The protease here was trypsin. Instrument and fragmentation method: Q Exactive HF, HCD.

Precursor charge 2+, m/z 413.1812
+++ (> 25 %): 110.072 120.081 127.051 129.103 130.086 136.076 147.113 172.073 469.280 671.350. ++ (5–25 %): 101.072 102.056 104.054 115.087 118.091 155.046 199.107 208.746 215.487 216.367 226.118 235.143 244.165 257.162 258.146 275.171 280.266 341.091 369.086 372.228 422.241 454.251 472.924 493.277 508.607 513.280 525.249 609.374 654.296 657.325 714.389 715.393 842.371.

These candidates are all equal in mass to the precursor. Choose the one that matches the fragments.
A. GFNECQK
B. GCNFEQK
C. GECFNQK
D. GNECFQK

D (GNECFQK). The counts of b and y ions that match are 2 for A, 2 for B, 2 for C and 6 for D.

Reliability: 99%
Matched peaks: 101.07 = imm(Q); 102.06 = imm(E); 120.08 = imm(F); 129.10 = y1-H2O; 130.09 = y1-NH3; 147.11 = y1; 155.05 = b2-NH3; 172.07 = b2; 257.16 = y2-H2O; 258.15 = y2-NH3; 275.17 = y2; 422.24 = y3; 525.25 = y4; 654.30 = y5